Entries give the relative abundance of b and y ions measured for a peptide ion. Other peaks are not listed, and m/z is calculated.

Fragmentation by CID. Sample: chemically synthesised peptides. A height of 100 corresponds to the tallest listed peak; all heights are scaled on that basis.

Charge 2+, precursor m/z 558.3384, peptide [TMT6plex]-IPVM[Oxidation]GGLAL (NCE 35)
203.139	25	y_2
343.254	88	b_1
430.266	12	y_5
539.375	31	b_3
577.301	25	y_6
686.411	12	b_4
773.423	100	y_8
800.454	56	b_6
913.538	69	b_7
984.575	12	b_8

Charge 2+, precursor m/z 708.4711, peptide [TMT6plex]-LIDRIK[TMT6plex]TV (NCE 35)
343.254	22	b_1
364.237	1	b_4++
423.292	48	y_5++
456.338	11	b_2
480.806	3	y_6++
537.348	3	y_7++
571.365	100	b_3
576.392	15	y_3
599.408	40	b_6++
649.932	55	b_7++
689.476	19	y_4
727.466	12	b_4
840.550	4	b_5
845.577	75	y_5
960.604	9	y_6
1073.688	15	y_7
1197.808	1	b_6

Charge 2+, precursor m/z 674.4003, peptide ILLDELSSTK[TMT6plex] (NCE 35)
227.175	3	b_2
340.259	2	b_3
376.276	71	y_1
447.261	5	y_6++
455.286	9	b_4
477.323	47	y_2
504.774	2	y_7++
561.316	27	y_8++
564.355	47	y_3
584.329	26	b_5
617.858	9	y_9++
651.387	100	y_4
697.413	28	b_6
764.472	23	y_5
784.445	18	b_7
871.477	12	b_8
893.514	10	y_6
972.525	22	b_9
1008.541	15	y_7
1121.625	7	y_8

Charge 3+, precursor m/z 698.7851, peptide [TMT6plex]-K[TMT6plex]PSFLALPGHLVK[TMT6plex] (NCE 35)
363.247	10	y_4++
376.276	18	y_1
391.758	1	y_5++
440.284	36	y_6++
459.794	6	b_4++
475.344	30	y_2
496.826	4	y_7++
516.336	11	b_5++
532.345	2	y_8++
551.855	67	b_6++
587.428	9	b_1
588.428	23	y_3
608.397	100	b_7++
656.923	7	b_8++
662.421	16	y_10++
684.481	3	b_2
685.434	5	b_9++
725.487	6	y_4
754.464	19	y_12++
782.509	7	y_5
810.505	21	b_11++
860.040	9	b_12++
879.561	54	y_6
992.645	2	y_7
1031.665	2	b_5
1063.682	2	y_8
1102.703	6	b_6
1215.786	28	b_7
1369.861	2	b_9

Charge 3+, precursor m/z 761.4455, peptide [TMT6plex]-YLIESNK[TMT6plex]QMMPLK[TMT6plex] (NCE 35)
359.230	3	y_4++
376.276	45	y_1
393.234	17	b_1
488.780	1	y_6++
489.360	11	y_2
506.318	25	b_2
586.413	72	y_3
619.402	23	b_3
653.892	36	b_7++
667.409	6	y_7++
717.453	100	y_4
724.430	23	y_8++
748.444	39	b_4
767.946	9	y_9++
783.442	57	b_9++
832.467	34	y_10++
835.476	28	b_5
848.494	51	y_5
848.962	68	b_10++
889.009	51	y_11++
897.488	9	b_11++
945.551	53	y_12++
949.519	7	b_6
954.030	22	b_12++
976.552	9	y_6
1565.876	3	b_9

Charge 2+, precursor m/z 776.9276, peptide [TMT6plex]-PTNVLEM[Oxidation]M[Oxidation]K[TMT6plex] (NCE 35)
376.276	35	y_1
400.198	9	y_4++
428.271	16	b_2
523.311	42	y_2
542.314	67	b_3
613.820	30	y_8++
641.382	77	b_4
670.347	56	y_3
754.466	81	b_5
799.389	26	y_4
883.509	100	b_6
912.473	42	y_5
1011.542	14	y_6
1030.544	16	b_7
1125.585	14	y_7
1177.579	12	b_8
1226.632	2	y_8

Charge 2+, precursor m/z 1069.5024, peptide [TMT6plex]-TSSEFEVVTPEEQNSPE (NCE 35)
634.325	1	b_4
703.289	2	y_6
781.393	3	b_5
910.436	9	b_6
929.385	59	y_8
1009.504	16	b_7
1030.432	95	y_9
1108.572	100	b_8
1129.501	12	y_10
1209.620	58	b_9
1228.569	6	y_11
1357.612	2	y_12
1435.715	2	b_11
1564.758	2	b_12
1692.817	1	b_13
1806.859	1	b_14
1807.787	1	y_16
1893.891	5	b_15

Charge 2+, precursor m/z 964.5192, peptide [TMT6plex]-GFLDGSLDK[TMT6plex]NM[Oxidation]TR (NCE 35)
633.837	31	y_9++
662.371	100	b_4
894.503	31	y_5
1034.536	62	b_8
1266.667	46	y_9

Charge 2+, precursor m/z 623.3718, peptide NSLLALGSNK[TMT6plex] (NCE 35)
315.166	13	b_3
374.232	1	y_5++
376.276	24	y_1
409.750	2	y_6++
428.250	14	b_4
466.292	6	y_7++
490.319	30	y_2
499.287	22	b_5
522.834	17	y_8++
566.350	6	y_9++
577.351	38	y_3
612.372	46	b_6
634.372	100	y_4
669.393	11	b_7
747.456	36	y_5
756.425	13	b_8
818.493	32	y_6
870.468	8	b_9
931.577	9	y_7

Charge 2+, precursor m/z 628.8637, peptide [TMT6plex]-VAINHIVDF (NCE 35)
281.113	2	y_2
329.239	3	b_1
380.182	2	y_3
382.734	85	b_5++
400.276	5	b_2
439.276	87	b_6++
488.811	73	b_7++
493.266	2	y_4
513.360	9	b_3
546.324	100	b_8++
744.367	2	y_6
764.462	20	b_5
877.546	9	b_6
928.489	1	y_8

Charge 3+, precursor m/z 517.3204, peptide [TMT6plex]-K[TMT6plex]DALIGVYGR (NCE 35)
175.119	2	y_1
294.218	4	b_1++
351.731	100	b_2++
387.250	25	b_3++
395.204	3	y_3
443.792	44	b_4++
494.272	3	y_4
500.334	17	b_5++
528.845	26	b_6++
551.294	23	y_5
578.379	25	b_7++
659.910	17	b_8++
664.378	19	y_6
688.421	17	b_9++
777.462	8	y_7
848.499	35	y_8
886.576	2	b_4
963.526	3	y_9

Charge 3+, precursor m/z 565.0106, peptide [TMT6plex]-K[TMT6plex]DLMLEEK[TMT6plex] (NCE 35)
294.218	3	b_1++
351.731	100	b_2++
376.276	14	y_1
408.273	31	b_3++
473.793	31	b_4++
505.318	19	y_2
530.335	17	b_5++
553.802	2	y_7++
587.428	2	b_1
594.857	30	b_6++
634.361	23	y_3
659.378	15	b_7++
702.455	5	b_2
747.445	19	y_4
815.539	2	b_3
878.485	10	y_5
946.580	3	b_4
991.570	18	y_6
1059.664	1	b_5
1106.596	2	y_7
1188.706	1	b_6

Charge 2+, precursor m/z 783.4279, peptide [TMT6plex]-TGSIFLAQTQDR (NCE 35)
290.146	3	y_2
331.218	17	b_1
388.239	11	b_2
416.220	1	y_7++
418.204	4	y_3
475.271	43	b_3
489.754	2	y_8++
519.252	16	y_4
588.355	50	b_4
589.812	9	y_10++
647.311	17	y_5
718.348	48	y_6
735.424	74	b_5
831.432	36	y_7
848.508	66	b_6
919.545	58	b_7
978.500	62	y_8
1047.604	40	b_8
1091.584	22	y_9
1148.651	14	b_9
1178.616	16	y_10
1235.638	49	y_11
1276.710	7	b_10
1391.737	100	b_11

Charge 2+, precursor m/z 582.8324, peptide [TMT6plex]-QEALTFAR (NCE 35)
175.119	22	y_1
246.156	6	y_2
247.640	6	y_4++
358.229	51	b_1
393.224	10	y_3
487.271	92	b_2
494.272	17	y_4
558.308	47	b_3
607.356	18	y_5
671.393	72	b_4
678.393	100	y_6
772.440	84	b_5
807.436	84	y_7
919.509	45	b_6
990.546	70	b_7